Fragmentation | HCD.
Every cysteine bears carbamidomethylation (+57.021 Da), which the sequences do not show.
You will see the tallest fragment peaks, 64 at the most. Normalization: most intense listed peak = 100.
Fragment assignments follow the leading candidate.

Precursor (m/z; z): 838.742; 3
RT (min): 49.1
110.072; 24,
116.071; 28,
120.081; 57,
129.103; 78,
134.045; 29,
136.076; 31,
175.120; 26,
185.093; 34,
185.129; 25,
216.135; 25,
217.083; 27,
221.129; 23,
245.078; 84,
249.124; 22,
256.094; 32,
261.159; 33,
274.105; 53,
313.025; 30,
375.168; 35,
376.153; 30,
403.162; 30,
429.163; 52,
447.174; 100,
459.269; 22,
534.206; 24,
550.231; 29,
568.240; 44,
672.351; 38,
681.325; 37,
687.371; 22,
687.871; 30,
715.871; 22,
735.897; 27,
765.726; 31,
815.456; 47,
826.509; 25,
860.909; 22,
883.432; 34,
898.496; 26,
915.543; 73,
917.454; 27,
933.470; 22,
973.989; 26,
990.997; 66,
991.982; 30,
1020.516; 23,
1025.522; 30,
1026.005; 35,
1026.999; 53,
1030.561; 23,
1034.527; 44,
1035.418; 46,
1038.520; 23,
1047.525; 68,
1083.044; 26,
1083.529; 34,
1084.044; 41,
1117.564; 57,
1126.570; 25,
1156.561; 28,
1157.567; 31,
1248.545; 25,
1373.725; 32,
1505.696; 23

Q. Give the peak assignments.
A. 134.05 y(1) +D, 447.17 y(4) +PSE, 534.21 y(5) +S, 1035.42 y(9), 1248.55 y(11) +NV, 1505.70 y(14) +GTV, 860.91 y(16)++ +SK, 917.45 y(17)++ +I, 973.99 y(18)++ +I, 1047.53 y(19)++ +F, 274.11 b(3) +GDT, 568.24 b(5) +FF, 681.33 b(6) +I, 991.00 b(18)++, 1034.53 b(19)++ +S, 1083.04 b(20)++ +P, 1126.57 b(21)++ +S, 245.08 y(2)-H2O, 429.16 y(4)-H2O, 1038.52 y(19)-H2O++, 256.09 b(3)-H2O, 403.16 b(4)-H2O, 550.23 b(5)-H2O, 1025.52 b(19)-H2O++, 1026.01 b(19)-NH3++, 1117.56 b(21)-H2O++, 185.09 int SP, 216.14 int SK, 217.08 int DT, 221.13 int TF-CO, 249.12 int TF, 261.16 int FI, 120.08 Imm-F

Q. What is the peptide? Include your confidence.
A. GDTFFIISKGTVNVTREDSPSED - secure

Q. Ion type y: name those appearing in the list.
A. y1, y4, y5, y9, y11, y14, y16, y17, y18 and y19.

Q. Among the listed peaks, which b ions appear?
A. b3, b5, b6, b18, b19, b20 and b21.